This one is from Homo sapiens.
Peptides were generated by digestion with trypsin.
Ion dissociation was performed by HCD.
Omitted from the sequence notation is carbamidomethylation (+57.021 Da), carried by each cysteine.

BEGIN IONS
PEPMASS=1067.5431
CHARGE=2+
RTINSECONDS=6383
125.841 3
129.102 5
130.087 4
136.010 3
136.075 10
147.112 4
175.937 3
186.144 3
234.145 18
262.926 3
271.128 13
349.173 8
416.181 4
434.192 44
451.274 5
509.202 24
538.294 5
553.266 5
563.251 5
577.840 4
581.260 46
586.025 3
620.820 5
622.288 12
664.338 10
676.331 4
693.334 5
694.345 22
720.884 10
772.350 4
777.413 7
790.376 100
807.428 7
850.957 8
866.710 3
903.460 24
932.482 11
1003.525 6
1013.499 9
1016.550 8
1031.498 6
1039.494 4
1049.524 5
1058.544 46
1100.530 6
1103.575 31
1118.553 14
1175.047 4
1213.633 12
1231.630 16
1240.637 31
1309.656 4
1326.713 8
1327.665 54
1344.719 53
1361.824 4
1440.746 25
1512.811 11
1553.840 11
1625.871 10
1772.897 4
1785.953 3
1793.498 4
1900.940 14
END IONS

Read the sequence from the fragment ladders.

The precursor at m/z 1067.5431 with charge 2+ has a neutral mass of 2133.072 Da.

y fragments, read from the C-terminus, starting with one water and one proton (19.018):
y1 147.112: +128.094 = K
y2 234.145: +87.033 = S
y3 349.173: +115.028 = D
y4 509.202: +160.029 = C(+57.02)
y5 622.288: +113.086 = L/I
y7 790.376: +168.088 = a mass that would fit A + P
y8 903.460: +113.084 = L/I
y9 1016.550: +113.090 = L/I
y10 1103.575: +87.025 = S
y11 1240.637: +137.062 = H
y12 1327.665: +87.028 = S
y13 1440.746: +113.081 = L/I
y14 1553.840: +113.094 = L/I
From the last y ion up to MH+: 580.24 = a gap (residues unknown)

Here is the b series, read from the N-terminus and starting from a proton (1.007):
b 271.128: +270.121 = a gap (residues unknown)
b 434.192: +163.064 = Y
b 581.260: +147.068 = F
b 694.345: +113.085 = L/I
b 807.428: +113.083 = L/I
b 1118.553: +311.125 = a gap (residues unknown)
b 1231.630: +113.077 = L/I
b 1344.719: +113.089 = L/I
b 1512.811: +168.092 = a mass that would fit A + P
b 1900.940: +388.129 = a gap (residues unknown)
Remainder from the last b ion to MH+ minus water: 215.13 = a mass that would fit K + S

These steps get as far as <gap 270.121>YFLLSHSLL<gap 168.092>LCDSK, leaving the gaps open. L is written for L/I.

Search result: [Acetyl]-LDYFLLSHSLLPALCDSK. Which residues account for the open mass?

[Acetyl]-LD weighs 270.122, for the gap of 270.121.
PA weighs 168.090, for the gap of 168.092.
Total: 2133.082 Da calculated, 2133.072 Da from the precursor.

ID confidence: confident, 99%
Marked peaks:
y1-H2O	129.10
y1-NH3	130.09
Imm-Y	136.08
y1	147.11
y2	234.15
b2	271.13
y3	349.17
b3-H2O	416.18
b3	434.19
y4	509.20
a4	553.27
b4-H2O	563.25
b4	581.26
y11(2+)	620.82
y5	622.29
y12(2+)	664.34
b5-H2O	676.33
b5	694.35
y13(2+)	720.88
y14(2+)	777.41
y7	790.38
b6	807.43
y15(2+)	850.96
y8	903.46
y16(2+)	932.48
b8-H2O	1013.50
y9	1016.55
prec-H2O(2+)	1058.54
b9-H2O	1100.53
y10	1103.58
b9	1118.55
b10-H2O	1213.63
b10	1231.63
y11	1240.64
y12-H2O	1309.66
b11-H2O	1326.71
y12	1327.67
b11	1344.72
y13	1440.75
b13	1512.81
y14	1553.84
b16	1900.94